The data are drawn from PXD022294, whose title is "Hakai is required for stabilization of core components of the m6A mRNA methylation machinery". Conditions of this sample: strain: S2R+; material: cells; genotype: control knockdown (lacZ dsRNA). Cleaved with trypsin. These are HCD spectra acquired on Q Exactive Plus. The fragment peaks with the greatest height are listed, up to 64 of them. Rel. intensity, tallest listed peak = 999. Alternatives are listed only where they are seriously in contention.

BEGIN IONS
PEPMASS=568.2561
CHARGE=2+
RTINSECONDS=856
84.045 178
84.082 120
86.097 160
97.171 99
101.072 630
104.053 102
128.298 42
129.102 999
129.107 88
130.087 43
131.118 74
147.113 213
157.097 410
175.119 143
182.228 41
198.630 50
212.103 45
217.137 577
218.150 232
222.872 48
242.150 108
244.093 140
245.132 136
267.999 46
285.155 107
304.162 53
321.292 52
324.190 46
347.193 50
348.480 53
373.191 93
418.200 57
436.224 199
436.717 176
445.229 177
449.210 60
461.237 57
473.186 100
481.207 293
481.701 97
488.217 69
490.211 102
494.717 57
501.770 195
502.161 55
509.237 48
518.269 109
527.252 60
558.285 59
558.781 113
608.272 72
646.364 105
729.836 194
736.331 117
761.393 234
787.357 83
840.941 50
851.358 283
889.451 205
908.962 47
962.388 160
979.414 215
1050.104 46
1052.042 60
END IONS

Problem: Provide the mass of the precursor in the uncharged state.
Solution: First m/z − 1.00728, then × 2: 1134.498 Da.

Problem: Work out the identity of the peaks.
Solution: imm(E-H2O) 84.045; imm(K-NH3) 84.082; imm(Q) 101.072; imm(M) 104.053; a2 129.102; y1-NH3 130.087; y1 147.113; b2 157.097; y2 218.150; b3 285.155; y3 347.193; y4 461.237; y8-H2O++ 481.207; y8-NH3++ 481.701; y8++ 490.211; y5 608.272; y6 736.331; y7-CH4SO 787.357; y7 851.358; y8-NH3 962.388; y8 979.414

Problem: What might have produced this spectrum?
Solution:
  GVQDQM(+15.99)NEAK | near certain

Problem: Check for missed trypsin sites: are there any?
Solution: No missed cleavages.

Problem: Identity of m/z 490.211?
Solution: The ion at m/z 490.211 is y8++, corresponding to the last 8 residues (QDQMNEAK), charge 2+.